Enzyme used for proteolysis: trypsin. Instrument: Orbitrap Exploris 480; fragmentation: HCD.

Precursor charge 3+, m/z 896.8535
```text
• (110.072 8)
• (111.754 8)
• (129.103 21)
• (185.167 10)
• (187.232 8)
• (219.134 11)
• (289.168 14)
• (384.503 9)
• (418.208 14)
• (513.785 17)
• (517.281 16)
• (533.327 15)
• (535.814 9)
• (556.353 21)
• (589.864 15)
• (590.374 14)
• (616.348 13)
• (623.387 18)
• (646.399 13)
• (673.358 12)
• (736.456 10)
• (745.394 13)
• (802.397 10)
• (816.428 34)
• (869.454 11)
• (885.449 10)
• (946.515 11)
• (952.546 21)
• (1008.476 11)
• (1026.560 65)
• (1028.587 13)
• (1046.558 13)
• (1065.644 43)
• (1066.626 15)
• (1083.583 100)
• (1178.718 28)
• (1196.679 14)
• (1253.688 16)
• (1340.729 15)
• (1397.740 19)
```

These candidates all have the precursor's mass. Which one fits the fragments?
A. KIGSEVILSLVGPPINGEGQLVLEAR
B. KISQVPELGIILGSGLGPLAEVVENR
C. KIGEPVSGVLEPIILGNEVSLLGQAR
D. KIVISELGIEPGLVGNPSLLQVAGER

B. Looking at matched b and y ions, we get 0 for A, 19 for B, 0 for C and 0 for D.

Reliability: 0.99
Matched peaks:
289.168 → y2
418.208 → y3
513.785 → y9^2
517.281 → y4
533.327 → b10^2
556.353 → b5
589.864 → b11^2
616.348 → y5
646.399 → b12^2
745.394 → y6
816.428 → y7
952.546 → b9
1026.560 → y9
1028.587 → b21-NH3^2
1065.644 → b10
1083.583 → y10
1178.718 → b11
1196.679 → y11
1253.688 → y12
1340.729 → y13
1397.740 → y14